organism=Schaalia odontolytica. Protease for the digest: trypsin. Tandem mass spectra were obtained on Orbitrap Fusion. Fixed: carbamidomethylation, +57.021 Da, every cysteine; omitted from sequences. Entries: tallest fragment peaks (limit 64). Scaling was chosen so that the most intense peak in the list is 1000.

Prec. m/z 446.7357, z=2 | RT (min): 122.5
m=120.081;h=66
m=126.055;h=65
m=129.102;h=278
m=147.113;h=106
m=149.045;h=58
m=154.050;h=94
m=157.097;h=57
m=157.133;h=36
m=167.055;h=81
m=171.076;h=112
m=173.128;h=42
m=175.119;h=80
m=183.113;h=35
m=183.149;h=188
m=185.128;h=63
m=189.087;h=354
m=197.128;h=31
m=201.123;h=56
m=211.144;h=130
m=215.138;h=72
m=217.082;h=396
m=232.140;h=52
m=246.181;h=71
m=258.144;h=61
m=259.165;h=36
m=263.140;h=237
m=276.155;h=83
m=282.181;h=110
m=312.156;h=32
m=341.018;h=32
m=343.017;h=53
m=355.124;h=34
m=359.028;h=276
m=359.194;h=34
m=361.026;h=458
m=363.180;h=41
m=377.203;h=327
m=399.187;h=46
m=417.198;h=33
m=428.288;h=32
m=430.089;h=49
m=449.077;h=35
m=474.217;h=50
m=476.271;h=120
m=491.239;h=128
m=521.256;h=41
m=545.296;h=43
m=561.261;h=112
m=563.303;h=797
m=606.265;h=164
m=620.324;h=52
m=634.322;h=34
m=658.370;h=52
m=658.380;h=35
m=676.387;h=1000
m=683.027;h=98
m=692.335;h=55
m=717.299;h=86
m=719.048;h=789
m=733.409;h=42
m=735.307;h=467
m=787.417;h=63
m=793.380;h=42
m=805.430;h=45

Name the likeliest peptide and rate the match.
SEISVTEK
Posterior probability: 0.99

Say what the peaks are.
676.387 -> y6 | 563.303 -> y5 | 217.082 -> b2 | 189.087 -> a2 | 377.203 -> y3 | 129.102 -> y1-H2O | 476.271 -> y4 | 147.113 -> y1 | 276.155 -> y2 | 787.417 -> y7-H2O | 258.144 -> y2-H2O | 201.123 -> internal-IS | 399.187 -> b4-H2O | 805.430 -> y7 | 545.296 -> y5-H2O | 173.128 -> internal-IS-CO | 183.113 -> internal-IS-H2O | 658.380 -> y6-H2O | 359.194 -> y3-H2O | 417.198 -> b4 | 312.156 -> b3-H2O

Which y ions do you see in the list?
y1, y2, y3, y4, y5, y6 and y7.

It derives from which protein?
Ribonucleoside-diphosphate reductase (nrdE2, A0A6N2S0P1), residues 327 to 334 (other genes whose proteins hold it: 3).

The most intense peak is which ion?
That peak, m/z 676.387, is y6: the last 6 residues (ISVTEK), charge 1+.